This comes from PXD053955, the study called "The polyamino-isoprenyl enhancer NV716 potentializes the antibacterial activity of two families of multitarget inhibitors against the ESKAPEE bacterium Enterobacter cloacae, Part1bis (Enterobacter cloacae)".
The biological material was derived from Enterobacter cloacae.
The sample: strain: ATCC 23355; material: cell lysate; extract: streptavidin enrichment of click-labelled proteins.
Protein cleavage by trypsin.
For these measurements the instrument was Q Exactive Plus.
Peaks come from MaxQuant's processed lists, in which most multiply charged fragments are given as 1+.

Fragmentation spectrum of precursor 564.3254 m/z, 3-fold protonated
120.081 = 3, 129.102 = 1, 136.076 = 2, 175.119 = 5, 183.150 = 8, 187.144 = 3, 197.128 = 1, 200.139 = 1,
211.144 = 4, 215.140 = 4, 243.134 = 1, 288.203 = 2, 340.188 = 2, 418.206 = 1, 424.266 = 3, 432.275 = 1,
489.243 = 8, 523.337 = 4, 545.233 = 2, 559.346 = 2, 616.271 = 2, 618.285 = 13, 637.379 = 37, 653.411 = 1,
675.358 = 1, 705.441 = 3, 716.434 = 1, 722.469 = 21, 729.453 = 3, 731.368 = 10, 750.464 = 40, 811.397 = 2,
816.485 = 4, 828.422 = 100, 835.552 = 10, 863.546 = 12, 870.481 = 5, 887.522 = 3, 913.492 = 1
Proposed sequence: GRPIVNLLPLEANER (99%)
PTMs: none
Chemical formula: C74H127N23O22
Theoretical neutral mass: 1689.9526 Da
Bond coverage: 10 of 14
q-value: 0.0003
Measured neutral mass: 1689.954 Da
Stretches of unproven order: G1-I4, N13-E14
Peak labels:
m/z 828.422: y(7)+
m/z 750.464: b(7)+
m/z 637.379: b(6)+
m/z 722.469: a(7)+
m/z 618.285: y(5)+
m/z 863.546: b(8)+
m/z 731.368: y(6)+
m/z 835.552: a(8)+
m/z 489.243: y(4)+
m/z 183.150: internal PI-CO
m/z 175.119: y(1)+
m/z 211.144: internal PI
m/z 523.337: b(5)+
m/z 215.140: internal LE-CO
m/z 424.266: b(4)+
m/z 811.397: y(7)-NH3+
m/z 340.188: internal PLE
m/z 243.134: internal LE
m/z 418.206: y(3)+
m/z 432.275: b(8)++